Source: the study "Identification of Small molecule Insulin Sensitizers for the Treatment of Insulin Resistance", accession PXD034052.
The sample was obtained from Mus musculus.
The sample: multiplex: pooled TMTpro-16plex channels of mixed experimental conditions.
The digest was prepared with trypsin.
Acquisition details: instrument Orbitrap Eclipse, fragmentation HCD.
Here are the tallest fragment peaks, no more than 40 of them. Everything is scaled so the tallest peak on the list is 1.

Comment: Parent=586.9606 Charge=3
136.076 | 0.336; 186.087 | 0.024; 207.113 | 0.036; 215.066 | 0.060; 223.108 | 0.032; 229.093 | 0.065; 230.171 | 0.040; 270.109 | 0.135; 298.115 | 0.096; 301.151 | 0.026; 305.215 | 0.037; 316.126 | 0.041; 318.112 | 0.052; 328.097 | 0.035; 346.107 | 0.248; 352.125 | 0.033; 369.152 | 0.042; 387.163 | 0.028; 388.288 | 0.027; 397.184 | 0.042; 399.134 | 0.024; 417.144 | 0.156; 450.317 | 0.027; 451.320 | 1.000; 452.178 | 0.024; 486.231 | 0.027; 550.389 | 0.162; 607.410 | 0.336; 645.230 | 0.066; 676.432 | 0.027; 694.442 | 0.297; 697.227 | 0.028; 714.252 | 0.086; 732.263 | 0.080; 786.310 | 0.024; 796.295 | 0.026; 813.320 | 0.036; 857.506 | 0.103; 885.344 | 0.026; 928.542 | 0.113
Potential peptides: {"[Acetyl]-GDMANNSVAYSGVK[TMTpro]": "99%"}
Modified residues: acetylation on the N-terminus and a TMTpro tag on K14; Error: +1.2 ppm; Neutral mass: 1757.860 Da; Stretches of unproven order: G1-D2
Peak labels:
- imm(Y), 136.076
- internal AN, 186.087
- b2, 215.066
- internal NN, 229.093
- internal NNS-H2O, 298.115
- internal NSV, 301.151
- intact tag, 305.215
- internal NNS, 316.126
- a3, 318.112
- b3-H2O, 328.097
- b3, 346.107
- internal ANNS, 387.163
- b4-H2O, 399.134
- b4, 417.144
- y1, 451.320
- y2, 550.389
- y3, 607.410
- b6, 645.230
- y4-H2O, 676.432
- y4, 694.442
- b7-H2O, 714.252
- b7, 732.263
- b8-H2O, 813.320
- y5, 857.506
- b9-NH3, 885.344
- y6, 928.542